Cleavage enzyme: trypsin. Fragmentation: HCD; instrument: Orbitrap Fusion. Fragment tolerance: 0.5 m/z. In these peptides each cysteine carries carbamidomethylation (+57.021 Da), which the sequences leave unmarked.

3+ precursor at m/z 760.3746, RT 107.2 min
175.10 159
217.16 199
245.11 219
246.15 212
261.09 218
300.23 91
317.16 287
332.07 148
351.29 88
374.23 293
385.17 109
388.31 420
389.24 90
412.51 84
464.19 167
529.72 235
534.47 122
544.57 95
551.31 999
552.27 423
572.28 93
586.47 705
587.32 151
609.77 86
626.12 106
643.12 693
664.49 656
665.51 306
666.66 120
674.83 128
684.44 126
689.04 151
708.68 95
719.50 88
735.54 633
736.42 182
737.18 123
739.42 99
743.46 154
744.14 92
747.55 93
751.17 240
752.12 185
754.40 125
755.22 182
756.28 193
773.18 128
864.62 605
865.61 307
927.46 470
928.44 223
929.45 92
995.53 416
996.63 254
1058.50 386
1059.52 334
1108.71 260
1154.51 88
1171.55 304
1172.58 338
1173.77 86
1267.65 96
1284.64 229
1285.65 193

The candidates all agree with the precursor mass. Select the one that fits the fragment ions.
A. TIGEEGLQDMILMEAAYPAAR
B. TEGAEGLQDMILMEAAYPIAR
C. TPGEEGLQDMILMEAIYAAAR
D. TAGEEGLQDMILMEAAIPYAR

It's C: TPGEEGLQDMILMEAIYAAAR. How many b and y ions does each candidate match? 5 for A, 4 for B, 16 for C and 3 for D.

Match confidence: 0.98
Marked peaks:
175.10: y1
317.16: y3
388.31: y4
551.31: y5
664.49: y6
735.54: y7
864.62: y8
995.53: y9
1108.71: y10
385.17: b4
684.44: b7
927.46: b9
1058.50: b10
529.72: b10++
1171.55: b11
586.47: b11++
1284.64: b12
643.12: b12++
708.68: b13++
773.18: b14++
300.23: y3-NH3
1267.65: b12-NH3
754.40: parent-H2O+++
389.24: y4 M+1
552.27: y5 M+1
665.51: y6 M+1
736.42: y7 M+1
865.61: y8 M+1
928.44: b9 M+1
996.63: y9 M+1
1285.65: b12 M+1